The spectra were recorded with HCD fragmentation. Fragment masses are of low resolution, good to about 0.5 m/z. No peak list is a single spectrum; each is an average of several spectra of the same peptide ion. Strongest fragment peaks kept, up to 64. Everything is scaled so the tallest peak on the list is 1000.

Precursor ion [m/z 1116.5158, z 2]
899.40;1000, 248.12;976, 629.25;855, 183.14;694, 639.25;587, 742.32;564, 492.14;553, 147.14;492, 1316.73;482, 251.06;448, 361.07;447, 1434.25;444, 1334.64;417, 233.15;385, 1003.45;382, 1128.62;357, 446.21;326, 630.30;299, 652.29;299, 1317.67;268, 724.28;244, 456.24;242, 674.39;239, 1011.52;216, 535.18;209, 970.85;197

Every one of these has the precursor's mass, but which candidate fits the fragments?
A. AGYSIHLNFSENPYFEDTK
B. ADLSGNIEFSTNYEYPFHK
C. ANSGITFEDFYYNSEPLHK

A; AGYSIHLNFSENPYFEDTK. Matched ions (b and y): 9 for A, 1 for B and 1 for C.

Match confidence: high
Interpreted peaks: y1 = 147.14 | y2 = 248.12 | y4 = 492.14 | y5 = 639.25 | y7 = 899.40 | y16 2+ = 970.85 | b6 = 629.25 | b7 = 742.32 | b9 = 1003.45 | b4-H2O = 361.07 | b7-H2O = 724.28 | b6 M+1 = 630.30